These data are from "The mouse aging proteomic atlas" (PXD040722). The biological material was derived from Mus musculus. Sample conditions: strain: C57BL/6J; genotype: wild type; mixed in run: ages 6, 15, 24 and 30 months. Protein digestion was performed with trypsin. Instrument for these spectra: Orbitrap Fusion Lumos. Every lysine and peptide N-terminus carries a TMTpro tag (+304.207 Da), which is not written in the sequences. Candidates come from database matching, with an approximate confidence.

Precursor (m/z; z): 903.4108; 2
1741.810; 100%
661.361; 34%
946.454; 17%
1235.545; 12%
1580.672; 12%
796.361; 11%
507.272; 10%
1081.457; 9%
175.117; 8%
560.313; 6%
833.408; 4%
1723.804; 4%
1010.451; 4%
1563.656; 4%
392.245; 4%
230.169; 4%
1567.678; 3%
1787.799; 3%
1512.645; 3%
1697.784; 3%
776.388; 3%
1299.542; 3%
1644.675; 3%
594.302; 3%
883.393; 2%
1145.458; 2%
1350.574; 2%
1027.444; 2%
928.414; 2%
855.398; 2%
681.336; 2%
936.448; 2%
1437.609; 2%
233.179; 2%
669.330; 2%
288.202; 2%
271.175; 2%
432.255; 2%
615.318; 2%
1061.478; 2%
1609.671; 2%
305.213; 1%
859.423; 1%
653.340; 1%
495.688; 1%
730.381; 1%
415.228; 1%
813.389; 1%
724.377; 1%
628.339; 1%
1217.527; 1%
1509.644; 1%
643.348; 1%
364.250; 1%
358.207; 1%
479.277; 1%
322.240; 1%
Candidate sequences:
* SDSSDSM[Oxidation]DTGAGSIR, probability 99%
Modified residues: oxidation on M7
Molecular formula: C63[13C]7H117N19[15N]2O32S
Monoisotopic mass: 1804.8070 Da
Precursor mass error: +0.0 ppm
Intensity explained: 47%
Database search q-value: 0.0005
Species: Mus musculus
Precursor neutral mass: 1804.807 Da
Peak assignments: 175.117 is y1; 271.175 is y2-17; 288.202 is y2; 305.213 is whole tag; 358.207 is y3-17; 364.250 is a1; 392.245 is b1; 415.228 is y4-17; 432.255 is y4; 479.277 is a2; 507.272 is b2; 560.313 is y6; 594.302 is b3; 643.348 is y7-18; 653.340 is a4; 661.361 is y7; 681.336 is b4; 776.388 is y8; 796.361 is b5; 855.398 is a6; 859.423 is y9-64; 883.393 is b6; 946.454 is y10-64; 1010.451 is y10; 1061.478 is y11-64; 1081.457 is b8-64; 1145.458 is b8; 1235.545 is y13-64; 1299.542 is y13; 1350.574 is y14-64